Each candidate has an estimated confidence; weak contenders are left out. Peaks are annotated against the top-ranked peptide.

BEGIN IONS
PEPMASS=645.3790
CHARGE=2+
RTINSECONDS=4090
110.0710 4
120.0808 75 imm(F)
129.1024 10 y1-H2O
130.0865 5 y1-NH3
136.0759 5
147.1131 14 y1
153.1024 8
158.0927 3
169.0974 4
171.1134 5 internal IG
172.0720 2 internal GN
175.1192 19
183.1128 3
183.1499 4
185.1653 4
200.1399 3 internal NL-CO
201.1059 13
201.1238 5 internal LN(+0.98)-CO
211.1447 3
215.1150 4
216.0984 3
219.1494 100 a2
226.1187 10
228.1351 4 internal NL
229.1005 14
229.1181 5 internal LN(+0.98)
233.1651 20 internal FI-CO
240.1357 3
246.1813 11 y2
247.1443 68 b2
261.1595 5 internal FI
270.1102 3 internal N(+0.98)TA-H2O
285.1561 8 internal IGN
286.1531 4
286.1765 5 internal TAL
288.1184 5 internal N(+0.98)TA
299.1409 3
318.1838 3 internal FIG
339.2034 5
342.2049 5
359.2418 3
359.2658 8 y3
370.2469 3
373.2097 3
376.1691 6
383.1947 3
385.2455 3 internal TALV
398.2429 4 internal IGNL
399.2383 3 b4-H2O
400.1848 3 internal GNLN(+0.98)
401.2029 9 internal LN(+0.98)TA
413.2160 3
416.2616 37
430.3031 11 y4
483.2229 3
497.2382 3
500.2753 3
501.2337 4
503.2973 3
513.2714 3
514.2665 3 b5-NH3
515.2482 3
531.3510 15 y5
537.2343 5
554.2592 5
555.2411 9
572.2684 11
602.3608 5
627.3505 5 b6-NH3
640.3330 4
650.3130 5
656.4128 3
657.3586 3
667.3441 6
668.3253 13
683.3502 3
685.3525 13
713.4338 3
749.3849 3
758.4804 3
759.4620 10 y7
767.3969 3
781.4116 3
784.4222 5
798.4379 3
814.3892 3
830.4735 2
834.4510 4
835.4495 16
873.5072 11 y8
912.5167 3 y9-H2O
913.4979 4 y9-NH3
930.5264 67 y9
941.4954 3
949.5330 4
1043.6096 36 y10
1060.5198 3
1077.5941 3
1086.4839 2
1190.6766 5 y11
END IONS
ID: VFIGNLN(+0.98)TALVK
Reliability: tentative, 60%
Also possible: VFIGN(+0.98)LNTALVK (doubtful, 25%); VFIGNLN(+0.98)TAIVK (doubtful, 10%)
Neutral mass: 1288.743 Da

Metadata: Sampled organism(s): Homo sapiens. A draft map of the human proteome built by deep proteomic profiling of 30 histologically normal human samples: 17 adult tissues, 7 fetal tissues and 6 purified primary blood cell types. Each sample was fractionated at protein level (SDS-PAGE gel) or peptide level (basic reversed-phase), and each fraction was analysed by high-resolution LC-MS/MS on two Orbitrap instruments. Recorded for this sample: clinical group: histologically normal; time: adult; material: CD8+ T cells; extract: basic reversed-phase peptide fractionation; method: basic reversed-phase fractionation, LTQ Orbitrap Elite; fraction: 03. The protease here was trypsin. The peptide ions were fragmented by HCD.